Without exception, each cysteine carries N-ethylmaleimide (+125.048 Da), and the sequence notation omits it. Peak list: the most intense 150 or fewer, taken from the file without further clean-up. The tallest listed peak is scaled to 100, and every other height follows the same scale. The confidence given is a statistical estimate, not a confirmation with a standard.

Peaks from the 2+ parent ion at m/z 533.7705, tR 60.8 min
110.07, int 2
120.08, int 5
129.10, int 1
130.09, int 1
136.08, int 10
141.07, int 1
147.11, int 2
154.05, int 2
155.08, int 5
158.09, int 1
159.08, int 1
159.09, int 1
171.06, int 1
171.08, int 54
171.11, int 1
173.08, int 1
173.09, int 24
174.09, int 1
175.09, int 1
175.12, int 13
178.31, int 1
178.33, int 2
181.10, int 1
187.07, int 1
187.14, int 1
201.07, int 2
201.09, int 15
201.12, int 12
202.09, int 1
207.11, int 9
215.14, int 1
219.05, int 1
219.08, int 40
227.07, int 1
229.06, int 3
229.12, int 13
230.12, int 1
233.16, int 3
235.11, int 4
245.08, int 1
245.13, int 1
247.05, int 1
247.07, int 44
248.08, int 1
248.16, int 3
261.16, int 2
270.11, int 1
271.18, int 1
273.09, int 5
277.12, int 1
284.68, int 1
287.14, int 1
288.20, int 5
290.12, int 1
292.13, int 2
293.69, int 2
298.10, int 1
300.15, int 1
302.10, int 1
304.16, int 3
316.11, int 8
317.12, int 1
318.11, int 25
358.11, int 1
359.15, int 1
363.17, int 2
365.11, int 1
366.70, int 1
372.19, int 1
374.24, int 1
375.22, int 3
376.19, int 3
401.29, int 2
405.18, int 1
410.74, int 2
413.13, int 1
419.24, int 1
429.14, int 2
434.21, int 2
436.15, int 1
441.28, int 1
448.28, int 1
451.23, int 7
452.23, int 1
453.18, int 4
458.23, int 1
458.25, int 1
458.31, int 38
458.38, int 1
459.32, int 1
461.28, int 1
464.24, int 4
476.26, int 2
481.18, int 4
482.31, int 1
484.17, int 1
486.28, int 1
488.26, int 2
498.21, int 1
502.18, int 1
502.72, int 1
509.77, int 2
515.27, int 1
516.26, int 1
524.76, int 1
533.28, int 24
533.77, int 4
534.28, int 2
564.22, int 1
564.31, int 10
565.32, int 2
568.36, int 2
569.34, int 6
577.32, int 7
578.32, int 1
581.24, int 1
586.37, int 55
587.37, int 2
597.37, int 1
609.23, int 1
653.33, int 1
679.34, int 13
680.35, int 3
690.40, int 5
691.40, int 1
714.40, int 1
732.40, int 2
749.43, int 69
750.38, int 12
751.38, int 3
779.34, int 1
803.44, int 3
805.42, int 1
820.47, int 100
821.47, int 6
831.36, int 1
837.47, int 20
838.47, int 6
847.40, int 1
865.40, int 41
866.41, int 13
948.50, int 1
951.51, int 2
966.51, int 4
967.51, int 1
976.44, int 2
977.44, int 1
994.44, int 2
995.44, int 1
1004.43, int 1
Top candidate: N[Deamidated]MAYQGLLR
Match probability: 99%
Other possibilities: n/a
Molecular formula: C46H75N13O14S
Monoisotopic mass: 1065.5277 Da
Mass error: -1.2 ppm
Matched intensity: 54%
Bonds covered: 8 of 8
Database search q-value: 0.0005
Precursor neutral mass: 1065.526 Da
Order not shown by the fragments: none
What each peak is: 136.08 immonium Y | 158.09 y1-NH3 | 171.11 int GL | 175.12 y1 | 207.11 int AY-CO | 219.08 a2 | 229.06 b2-H2O | 235.11 int AY | 247.07 b2 | 248.08 b2 M+1 | 271.18 y2-NH3 | 288.20 y2 | 290.12 a3 | 292.13 int YQ | 293.69 y5^2+ | 318.11 b3 | 363.17 int AYQ | 375.22 y6^2+ | 401.29 y3 | 410.74 y7^2+ | 441.28 y4-NH3 | 453.18 a4 | 458.31 y4 | 459.32 y4 M+1 | 476.26 y8^2+ | 481.18 b4 | 524.76 parent-H2O^2+ | 533.77 parent^2+ | 534.28 parent^2+ M+1 | 569.34 y5-NH3 | 581.24 a5 | 586.37 y5 | 587.37 y5 M+1 | 609.23 b5 | 732.40 y6-NH3 | 749.43 y6 | 779.34 b7 | 803.44 y7-NH3 | 820.47 y7 | 821.47 y7 M+1 | 951.51 y8

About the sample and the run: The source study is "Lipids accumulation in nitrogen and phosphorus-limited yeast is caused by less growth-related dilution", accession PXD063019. Species listed for the study: Yarrowia lipolytica and Rhodotorula toruloides. The study tests whether lipid accumulation in nitrogen- or phosphorus-limited oleaginous yeasts comes from higher lipid biosynthetic flux or from less dilution by growth, using 13C-glucose tracing and quantitative proteomics in Rhodotorula toruloides and Yarrowia lipolytica. These runs are label-free, absolute-quantification proteomics of R. toruloides lysate spiked with the UPS2 standard and fractionated by reverse-phase HPLC. Conditions of this sample: strain: IFO0880; material: cells; method: label-free data-dependent acquisition, Orbitrap Fusion Lumos. The protease used was trypsin. MS/MS fragmentation: HCD.